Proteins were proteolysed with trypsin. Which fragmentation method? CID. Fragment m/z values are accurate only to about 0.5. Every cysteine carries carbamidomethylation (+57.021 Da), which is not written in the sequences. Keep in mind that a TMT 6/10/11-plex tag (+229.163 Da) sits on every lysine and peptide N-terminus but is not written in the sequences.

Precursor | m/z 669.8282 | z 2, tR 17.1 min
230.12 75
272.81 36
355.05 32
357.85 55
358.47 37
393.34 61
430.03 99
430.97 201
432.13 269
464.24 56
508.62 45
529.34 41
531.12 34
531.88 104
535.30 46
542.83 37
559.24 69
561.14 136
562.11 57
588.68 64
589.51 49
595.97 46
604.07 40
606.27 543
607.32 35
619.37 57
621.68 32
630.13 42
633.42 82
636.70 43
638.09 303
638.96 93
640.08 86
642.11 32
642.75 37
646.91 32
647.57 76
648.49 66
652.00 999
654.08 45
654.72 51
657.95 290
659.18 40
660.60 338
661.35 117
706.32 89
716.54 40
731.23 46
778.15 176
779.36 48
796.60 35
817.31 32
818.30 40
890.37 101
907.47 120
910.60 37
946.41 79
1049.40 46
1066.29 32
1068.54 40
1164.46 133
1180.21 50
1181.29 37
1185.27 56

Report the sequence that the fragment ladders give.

Precursor: m/z 669.8282; charge: 2+; neutral mass: 1337.642 Da.

y ladder, read from the C-terminal end, beginning with water plus a proton (19.018):
y? 432.13: +413.11 = a stretch that the mass alone does not identify
y? 561.14: +129.01 = E
y? 946.41: +385.27 = a stretch that the mass alone does not identify
What remains between the final y ion and the whole peptide (MH+)? 392.24 = Y with the terminal +229.16

b ladder, read from the N-terminal end, beginning with a proton (1.007):
b1 393.34: +392.33 = Y with the terminal +229.16
b2 464.24: +70.90 = A
b3 535.30: +71.06 = A
b4 606.27: +70.97 = A
b6 778.15: +171.88 = a gap that fits A + T, or D + G (order open)
b7 907.47: +129.32 = E
b9 1049.40: +141.93 = a mass that would fit A + A
b10 1164.46: +115.06 = D
From: last b ion; to: whole peptide (MH+ - H2O); difference: 156.18 = R

These steps get as far as YAAA[171.88]E[141.93]DR, leaving the gaps open.

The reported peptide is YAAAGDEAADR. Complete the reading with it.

The gap of 171.88 is GD, calculated 172.048.
The gap of 141.93 is AA, calculated 142.074.
Its calculated mass is 1337.641 Da, and the precursor gives 1337.642.

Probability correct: 99%
Fragment ions: 432.13 y4 | 561.14 y5 | 946.41 y10 | 393.34 b1 | 464.24 b2 | 535.30 b3 | 606.27 b4 | 778.15 b6 | 907.47 b7 | 1049.40 b9 | 1164.46 b10 | 660.60 parent-H2O^2+ | 562.11 y5 isotope | 607.32 b4 isotope